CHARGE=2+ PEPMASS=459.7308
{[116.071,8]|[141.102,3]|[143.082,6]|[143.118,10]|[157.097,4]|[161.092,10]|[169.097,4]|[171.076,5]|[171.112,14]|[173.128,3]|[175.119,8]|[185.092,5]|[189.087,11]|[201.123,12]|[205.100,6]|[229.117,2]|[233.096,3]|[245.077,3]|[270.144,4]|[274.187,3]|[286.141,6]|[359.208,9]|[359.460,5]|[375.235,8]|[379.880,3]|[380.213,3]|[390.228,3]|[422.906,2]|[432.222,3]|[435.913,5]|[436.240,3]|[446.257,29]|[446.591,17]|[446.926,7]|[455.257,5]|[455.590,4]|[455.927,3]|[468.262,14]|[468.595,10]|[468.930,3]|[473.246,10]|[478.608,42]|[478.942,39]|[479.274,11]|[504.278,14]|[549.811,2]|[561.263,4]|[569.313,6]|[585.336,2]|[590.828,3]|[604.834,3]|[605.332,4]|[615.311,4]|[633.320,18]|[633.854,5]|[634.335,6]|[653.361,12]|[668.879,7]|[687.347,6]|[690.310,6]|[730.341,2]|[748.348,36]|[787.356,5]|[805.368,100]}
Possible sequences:
#1 LGDEETVR: 99%
PTMs: none | Molecular formula: C37H63N11O16 | Monoisotopic mass: 917.4454 Da | Mass error: +1.8 ppm | Backbone bonds with an ion: 7 of 7 | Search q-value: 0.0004 | Measured neutral mass: 917.447 Da | Specificity: one end was not made by the enzyme | Residues the ladder does not order: none
Marked peaks: 143.12 a2 | 171.11 b2 | 175.12 y1 | 274.19 y2 | 286.14 b3 | 375.24 y3 | 504.28 y4 | 615.31 y5-H2O | 633.32 y5 | 730.34 y6-H2O | 748.35 y6 | 787.36 y7-H2O | 805.37 y7

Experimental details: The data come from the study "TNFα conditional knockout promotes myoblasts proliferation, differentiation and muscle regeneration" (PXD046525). Material from Mus musculus was analysed. Sample details: material: primary myoblasts; genotype: floxed control (Tnf flox); time: 2 days differentiation; extract: cytoplasmic protein fraction. Digest: trypsin. Recorded with HCD fragmentation (instrument: Orbitrap Exploris 480).